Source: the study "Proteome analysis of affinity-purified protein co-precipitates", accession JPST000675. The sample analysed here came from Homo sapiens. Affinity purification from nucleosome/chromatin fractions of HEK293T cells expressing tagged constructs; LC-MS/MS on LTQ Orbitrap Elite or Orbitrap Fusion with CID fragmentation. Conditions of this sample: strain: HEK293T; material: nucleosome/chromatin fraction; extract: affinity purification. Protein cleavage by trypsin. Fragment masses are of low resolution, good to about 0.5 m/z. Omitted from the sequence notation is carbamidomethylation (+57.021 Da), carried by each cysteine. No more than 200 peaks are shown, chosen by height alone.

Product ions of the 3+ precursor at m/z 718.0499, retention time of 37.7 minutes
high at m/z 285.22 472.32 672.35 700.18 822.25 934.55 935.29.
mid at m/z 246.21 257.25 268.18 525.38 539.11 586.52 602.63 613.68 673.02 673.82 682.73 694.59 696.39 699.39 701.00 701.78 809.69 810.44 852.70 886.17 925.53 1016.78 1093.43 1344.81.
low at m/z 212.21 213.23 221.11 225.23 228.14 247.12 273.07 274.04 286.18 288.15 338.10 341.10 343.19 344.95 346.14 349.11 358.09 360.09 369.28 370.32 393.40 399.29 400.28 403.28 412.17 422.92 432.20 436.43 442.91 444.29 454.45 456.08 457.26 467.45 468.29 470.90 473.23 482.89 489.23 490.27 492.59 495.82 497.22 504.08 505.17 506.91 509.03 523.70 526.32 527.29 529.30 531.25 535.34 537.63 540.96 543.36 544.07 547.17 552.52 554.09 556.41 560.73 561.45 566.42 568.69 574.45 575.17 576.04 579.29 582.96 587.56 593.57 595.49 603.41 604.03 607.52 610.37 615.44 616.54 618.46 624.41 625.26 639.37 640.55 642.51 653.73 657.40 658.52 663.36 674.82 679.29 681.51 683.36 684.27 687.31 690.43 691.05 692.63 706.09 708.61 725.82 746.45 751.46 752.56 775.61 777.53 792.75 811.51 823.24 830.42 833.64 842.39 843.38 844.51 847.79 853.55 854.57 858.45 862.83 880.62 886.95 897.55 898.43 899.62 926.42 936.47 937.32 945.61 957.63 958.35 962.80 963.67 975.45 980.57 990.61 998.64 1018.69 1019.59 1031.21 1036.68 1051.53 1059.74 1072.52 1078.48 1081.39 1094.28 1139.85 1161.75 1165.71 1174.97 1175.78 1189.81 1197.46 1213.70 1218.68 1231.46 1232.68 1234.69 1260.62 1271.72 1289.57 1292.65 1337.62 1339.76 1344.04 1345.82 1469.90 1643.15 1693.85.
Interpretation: FHPKPSDLHLQTGYKVER (confidence 99%)
Formula: C98H150N28O27 | Theoretical neutral mass: 2151.1225 Da | Precursor error: +2.5 ppm | Intensity explained: 26% | Bond coverage: 7 of 17 | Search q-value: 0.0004 | Protein: DNA-directed RNA polymerase II subunit RPB1 (POLR2A, P24928) | Neutral mass: 2151.128 Da | Order taken from the database: F1-H2, P5-D7, L8-H9, L10-Q11, G13-R18
Ions assigned: a2 (257.25), b2 (285.22), y11^2 (672.35), y6 (751.46), b7 (809.69), y14^2 (822.25), y7 (852.70), y7+i (853.55), y15^2 (886.17), y16^2 (934.55), b9 (1059.74), y11 (1344.04), y14 (1643.15)